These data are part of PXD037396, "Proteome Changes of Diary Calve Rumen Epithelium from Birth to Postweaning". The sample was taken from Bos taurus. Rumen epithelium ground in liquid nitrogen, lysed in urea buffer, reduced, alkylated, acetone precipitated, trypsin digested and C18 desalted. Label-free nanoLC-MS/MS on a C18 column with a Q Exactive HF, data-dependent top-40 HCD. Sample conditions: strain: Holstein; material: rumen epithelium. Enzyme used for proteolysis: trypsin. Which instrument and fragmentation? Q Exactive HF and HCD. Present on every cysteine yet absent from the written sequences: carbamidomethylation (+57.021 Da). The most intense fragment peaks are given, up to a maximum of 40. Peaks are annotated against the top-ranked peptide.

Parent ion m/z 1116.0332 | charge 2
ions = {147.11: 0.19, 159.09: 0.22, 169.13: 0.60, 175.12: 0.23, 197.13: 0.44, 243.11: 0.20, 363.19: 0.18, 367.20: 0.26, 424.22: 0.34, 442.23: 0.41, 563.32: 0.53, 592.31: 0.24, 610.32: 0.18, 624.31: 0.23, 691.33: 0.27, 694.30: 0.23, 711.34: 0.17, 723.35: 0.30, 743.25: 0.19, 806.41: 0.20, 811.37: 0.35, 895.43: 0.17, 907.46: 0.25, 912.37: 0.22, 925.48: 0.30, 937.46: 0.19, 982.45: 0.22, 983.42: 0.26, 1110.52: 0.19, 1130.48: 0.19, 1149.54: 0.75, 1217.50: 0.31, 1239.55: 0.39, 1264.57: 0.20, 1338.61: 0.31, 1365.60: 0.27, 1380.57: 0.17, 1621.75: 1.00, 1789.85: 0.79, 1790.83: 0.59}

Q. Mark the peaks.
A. {"y13": 1621.75, "y15": 1789.85, "a2": 169.13, "y5": 563.32, "b2": 197.13, "b5": 442.23, "y10": 1239.55, "y13(2+)": 811.37, "b5-18": 424.22, "y11": 1338.61, "y6": 723.35, "y3": 367.20, "b7-18": 592.31, "immonium W": 159.09, "y8": 982.45, "y9": 1110.52, "y1": 147.11, "b7": 610.32, "y15(2+)": 895.43}

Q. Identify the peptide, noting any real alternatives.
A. PVSGTPAPWVEQCVCPVGYK (0.99)

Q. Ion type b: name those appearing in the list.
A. b2, b5 and b7.